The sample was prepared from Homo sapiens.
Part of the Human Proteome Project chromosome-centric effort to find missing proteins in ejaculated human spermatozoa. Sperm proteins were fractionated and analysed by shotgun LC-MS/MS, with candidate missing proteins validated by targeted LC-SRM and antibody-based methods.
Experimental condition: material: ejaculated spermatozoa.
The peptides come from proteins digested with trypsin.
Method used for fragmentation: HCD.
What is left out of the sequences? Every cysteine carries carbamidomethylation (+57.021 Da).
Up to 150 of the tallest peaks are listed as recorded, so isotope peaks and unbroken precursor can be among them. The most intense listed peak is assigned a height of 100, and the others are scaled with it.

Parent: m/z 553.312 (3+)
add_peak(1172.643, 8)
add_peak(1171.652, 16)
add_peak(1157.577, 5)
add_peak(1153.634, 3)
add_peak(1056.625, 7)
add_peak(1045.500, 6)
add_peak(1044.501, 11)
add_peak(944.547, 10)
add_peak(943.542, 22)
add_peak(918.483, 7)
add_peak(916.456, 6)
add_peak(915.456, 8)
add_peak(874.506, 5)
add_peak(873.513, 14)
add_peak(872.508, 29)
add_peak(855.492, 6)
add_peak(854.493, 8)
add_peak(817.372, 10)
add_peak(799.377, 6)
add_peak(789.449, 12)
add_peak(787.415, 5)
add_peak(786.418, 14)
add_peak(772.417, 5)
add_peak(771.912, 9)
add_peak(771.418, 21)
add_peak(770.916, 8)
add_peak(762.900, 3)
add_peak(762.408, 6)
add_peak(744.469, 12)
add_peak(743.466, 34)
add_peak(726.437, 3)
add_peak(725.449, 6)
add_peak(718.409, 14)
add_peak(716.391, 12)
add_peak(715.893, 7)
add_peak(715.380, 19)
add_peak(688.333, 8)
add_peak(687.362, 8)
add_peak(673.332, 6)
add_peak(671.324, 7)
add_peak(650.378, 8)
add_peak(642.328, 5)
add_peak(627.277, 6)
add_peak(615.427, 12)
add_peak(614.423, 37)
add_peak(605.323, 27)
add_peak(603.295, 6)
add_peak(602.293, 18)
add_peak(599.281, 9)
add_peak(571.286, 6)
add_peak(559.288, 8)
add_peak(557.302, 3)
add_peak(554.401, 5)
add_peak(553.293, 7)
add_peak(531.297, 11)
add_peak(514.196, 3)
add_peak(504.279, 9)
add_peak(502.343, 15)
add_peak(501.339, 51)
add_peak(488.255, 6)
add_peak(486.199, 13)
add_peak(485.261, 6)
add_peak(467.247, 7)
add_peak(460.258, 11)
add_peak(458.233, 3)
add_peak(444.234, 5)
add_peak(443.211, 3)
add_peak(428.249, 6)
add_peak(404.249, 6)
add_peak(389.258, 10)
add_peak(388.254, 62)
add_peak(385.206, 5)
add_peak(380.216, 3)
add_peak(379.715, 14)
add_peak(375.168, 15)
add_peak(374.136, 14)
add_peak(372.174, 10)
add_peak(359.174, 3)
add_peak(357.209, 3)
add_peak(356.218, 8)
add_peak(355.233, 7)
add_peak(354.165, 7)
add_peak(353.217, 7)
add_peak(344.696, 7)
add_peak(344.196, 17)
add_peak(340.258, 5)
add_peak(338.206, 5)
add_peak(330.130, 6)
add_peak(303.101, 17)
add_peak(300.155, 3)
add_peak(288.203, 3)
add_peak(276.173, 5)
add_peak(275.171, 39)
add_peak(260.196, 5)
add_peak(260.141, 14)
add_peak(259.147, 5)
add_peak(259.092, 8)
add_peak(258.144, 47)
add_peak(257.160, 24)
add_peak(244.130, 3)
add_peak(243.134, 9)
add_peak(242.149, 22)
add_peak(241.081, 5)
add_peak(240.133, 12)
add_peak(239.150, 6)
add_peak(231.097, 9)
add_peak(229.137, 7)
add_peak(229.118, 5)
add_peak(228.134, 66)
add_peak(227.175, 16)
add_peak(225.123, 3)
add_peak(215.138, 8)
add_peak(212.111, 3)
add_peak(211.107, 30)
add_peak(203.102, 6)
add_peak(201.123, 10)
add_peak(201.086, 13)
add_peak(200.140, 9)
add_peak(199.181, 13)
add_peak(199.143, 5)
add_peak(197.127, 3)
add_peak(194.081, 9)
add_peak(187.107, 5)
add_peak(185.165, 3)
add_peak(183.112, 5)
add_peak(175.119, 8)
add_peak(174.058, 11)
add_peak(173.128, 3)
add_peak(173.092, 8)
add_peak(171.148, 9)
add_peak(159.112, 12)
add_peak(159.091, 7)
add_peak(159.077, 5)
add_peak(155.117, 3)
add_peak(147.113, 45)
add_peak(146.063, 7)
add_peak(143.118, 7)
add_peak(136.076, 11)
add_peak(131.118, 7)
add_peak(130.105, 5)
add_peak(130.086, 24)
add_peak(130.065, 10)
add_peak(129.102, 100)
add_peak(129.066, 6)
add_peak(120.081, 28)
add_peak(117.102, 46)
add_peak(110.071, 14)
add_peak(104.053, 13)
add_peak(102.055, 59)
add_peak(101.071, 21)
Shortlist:
  VQMKDIAEELLLQK (99%)
PTMs: none
Calculated monoisotopic mass: 1656.9120 Da
From protein: Regulator of G-protein signaling 22 (RGS22, Q8NE09)
Position in protein: 984-997
Protein's organism: Homo sapiens
Ions assigned: 101.071 [Q immonium]; 102.055 [E immonium]; 104.053 [M immonium]; 129.102 [y1-H2O]; 130.086 [y1-NH3]; 130.105 [y1-H2O+i]; 147.113 [y1]; 173.092 [int. AE-CO]; 199.181 [int. LL-CO]; 200.140 [a2]; 201.086 [int. AE]; 201.123 [int. DI-CO]; 211.107 [b2-NH3]; 212.111 [b2-NH3+i]; 215.138 [int. EL-CO]; 225.123 [int. EL-H2O]; 227.175 [int. LL]; 228.134 [b2]; 229.118 [int. DI]; 229.137 [b2+i]; 231.097 [int. EE-CO]; 241.081 [int. EE-H2O]; 242.149 [int. LQ]; 243.134 [int. EL]; 244.130 [int. KD]; 257.160 [y2-H2O]; 258.144 [y2-NH3]; 259.092 [int. EE]; 259.147 [y2-NH3+i]; 260.141 [int. MK]; 275.171 [y2]; 276.173 [y2+i]; 300.155 [int. DIA]; 330.130 [int. AEE]; 338.206 [int. ELL-H2O]; 340.258 [int. LLL]; 354.165 [int. EEL-H2O]; 355.233 [int. LLQ]; 356.218 [int. ELL]; 359.174 [b3]; 372.174 [int. EEL]; 375.168 [int. MKD]; 388.254 [y3]; 389.258 [y3+i]; 428.249 [int. KDIA]; 443.211 [int. IAEE]; 458.233 [b8^2]; 485.261 [int. EELL]; 488.255 [int. MKDI]; 501.339 [y4]; 502.343 [y4+i]; 602.293 [b5]; 603.295 [b5+i]; 614.423 [y5]; 615.427 [y5+i]; 650.378 [y11^2]; 715.380 [b6]; 715.893 [y12^2]; 716.391 [y12^2+i]; 725.449 [y6-H2O]; 726.437 [y6-NH3]; 743.466 [y6]; 744.469 [y6+i]; 770.916 [y13-H2O^2]; 771.418 [y13-NH3^2]; 786.418 [b7]; 787.415 [b7+i]; 854.493 [y7-H2O]; 855.492 [y7-H2O+i]; 872.508 [y7]; 873.513 [y7+i]; 915.456 [b8]; 916.456 [b8+i]; 943.542 [y8]; 944.547 [y8+i]; 1044.501 [b9]; 1045.500 [b9+i]; 1056.625 [y9]; 1153.634 [y10-H2O]; 1157.577 [b10]; 1171.652 [y10]